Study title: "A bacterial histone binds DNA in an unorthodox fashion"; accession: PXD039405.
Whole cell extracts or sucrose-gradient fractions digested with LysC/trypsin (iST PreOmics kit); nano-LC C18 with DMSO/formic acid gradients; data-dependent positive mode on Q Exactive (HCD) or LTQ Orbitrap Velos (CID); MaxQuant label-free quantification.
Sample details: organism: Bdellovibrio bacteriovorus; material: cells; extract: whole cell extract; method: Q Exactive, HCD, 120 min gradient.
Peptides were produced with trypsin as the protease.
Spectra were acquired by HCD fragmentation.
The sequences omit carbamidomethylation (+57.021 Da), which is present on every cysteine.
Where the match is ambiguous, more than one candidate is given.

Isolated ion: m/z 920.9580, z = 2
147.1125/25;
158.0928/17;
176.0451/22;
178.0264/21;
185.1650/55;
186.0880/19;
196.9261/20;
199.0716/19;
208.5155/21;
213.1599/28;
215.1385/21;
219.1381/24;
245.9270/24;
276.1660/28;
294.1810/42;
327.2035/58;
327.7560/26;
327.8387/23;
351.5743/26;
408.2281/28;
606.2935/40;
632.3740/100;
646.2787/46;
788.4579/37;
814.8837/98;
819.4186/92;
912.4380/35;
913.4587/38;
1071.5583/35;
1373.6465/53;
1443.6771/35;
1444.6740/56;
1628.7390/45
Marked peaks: y1 at 147.1125, y2 at 294.1810, y3 at 408.2281, y5 at 646.2787, y10 at 1071.5583, y14 at 1443.6771, y16 at 1628.7390, y16^2+ at 814.8837, b2 at 213.1599, b3 at 327.2035, a2 at 185.1650, precursor-17^2+ at 912.4380, internal-NA-28 at 158.0928, internal-NA at 186.0880, y14 M+1 at 1444.6740
Assignment: IVNAADDAAGLAISENFK, carrying a sodium ion in place of a proton (+21.982 Da) at an undetermined site - 40%
Neutral mass: 1839.901 Da